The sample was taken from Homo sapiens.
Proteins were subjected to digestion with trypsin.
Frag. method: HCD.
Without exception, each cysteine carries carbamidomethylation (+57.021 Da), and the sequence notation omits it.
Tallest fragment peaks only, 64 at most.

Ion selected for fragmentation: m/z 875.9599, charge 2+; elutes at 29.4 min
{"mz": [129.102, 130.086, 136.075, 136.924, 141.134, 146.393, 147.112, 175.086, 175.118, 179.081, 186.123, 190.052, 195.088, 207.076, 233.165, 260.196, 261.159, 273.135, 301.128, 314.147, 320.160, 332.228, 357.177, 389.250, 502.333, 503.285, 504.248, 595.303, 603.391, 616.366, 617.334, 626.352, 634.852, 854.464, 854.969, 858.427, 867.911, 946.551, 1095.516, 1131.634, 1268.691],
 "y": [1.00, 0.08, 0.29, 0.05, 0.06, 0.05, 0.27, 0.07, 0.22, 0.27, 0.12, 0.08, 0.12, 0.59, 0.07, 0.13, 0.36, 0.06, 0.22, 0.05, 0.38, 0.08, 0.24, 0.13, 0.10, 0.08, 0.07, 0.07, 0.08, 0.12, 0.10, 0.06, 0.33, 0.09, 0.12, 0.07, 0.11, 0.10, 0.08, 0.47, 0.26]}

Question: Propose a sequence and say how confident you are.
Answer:
#1 (+43.01)-YLYHGQTLETLGGKK (secure)

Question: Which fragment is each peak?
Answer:
* 129.10 = y1-H2O
* 130.09 = y1-NH3
* 136.08 = immonium Y
* 147.11 = y1
* 179.08 = a1
* 186.12 = GK internal
* 195.09 = HG internal
* 207.08 = b1
* 273.14 = YH-CO internal
* 301.13 = YH internal
* 320.16 = b2
* 332.23 = y3
* 389.25 = y4
* 502.33 = y5
* 634.85 = y12++
* 946.55 = y9
* 1131.63 = y11
* 1268.69 = y12

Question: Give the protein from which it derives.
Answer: Transforming growth factor-beta-induced protein ig-h3 (TGFBI, Q15582), residues 448 to 462.

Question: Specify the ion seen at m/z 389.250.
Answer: m/z 389.250 represents y4, namely the last 4 residues (GGKK), charge 1+.

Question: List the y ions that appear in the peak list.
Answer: y1, y3, y4, y5, y9, y11 and y12.

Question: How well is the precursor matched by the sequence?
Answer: Theory gives m/z 875.9598; the error is then +0.2 ppm.